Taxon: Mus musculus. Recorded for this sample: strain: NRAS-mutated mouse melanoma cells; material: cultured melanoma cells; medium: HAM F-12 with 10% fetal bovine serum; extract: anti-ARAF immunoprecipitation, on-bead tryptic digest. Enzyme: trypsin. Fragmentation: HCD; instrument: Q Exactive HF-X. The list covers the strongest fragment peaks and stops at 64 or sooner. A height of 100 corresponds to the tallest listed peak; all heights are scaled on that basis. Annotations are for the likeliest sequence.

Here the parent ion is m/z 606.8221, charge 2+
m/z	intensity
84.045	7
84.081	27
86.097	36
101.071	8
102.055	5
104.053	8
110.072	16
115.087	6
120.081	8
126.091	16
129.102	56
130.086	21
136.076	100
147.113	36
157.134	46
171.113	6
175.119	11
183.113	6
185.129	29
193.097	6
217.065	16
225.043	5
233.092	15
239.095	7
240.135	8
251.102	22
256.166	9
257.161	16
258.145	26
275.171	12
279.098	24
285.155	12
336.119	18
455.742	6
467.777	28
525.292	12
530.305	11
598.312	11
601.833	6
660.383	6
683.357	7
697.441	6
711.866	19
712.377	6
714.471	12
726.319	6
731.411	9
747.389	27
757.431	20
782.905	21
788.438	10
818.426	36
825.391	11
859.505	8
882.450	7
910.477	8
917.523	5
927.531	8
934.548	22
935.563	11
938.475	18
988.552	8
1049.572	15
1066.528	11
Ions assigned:
84.045 → immonium Q-NH3
84.081 → immonium K-NH3
86.097 → immonium L/I
101.071 → immonium Q
129.102 → y1-H2O
130.086 → y1-NH3
136.076 → immonium Y
147.113 → y1
251.102 → a2
257.161 → y2-H2O
258.145 → y2-NH3
275.171 → y2
279.098 → b2
336.119 → b3
467.777 → y8++
525.292 → y9++
598.312 → p-NH3++
697.441 → y6-NH3
726.319 → b6
825.391 → b7
910.477 → a8
917.523 → y8-NH3
934.548 → y8
938.475 → b8
1049.572 → y9
1066.528 → b9
Top candidate: YDGYARVIQK [confident, 99%]
Modified residues: none
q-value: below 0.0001
From protein: Unconventional myosin-Ie (Myo1e, E9Q634)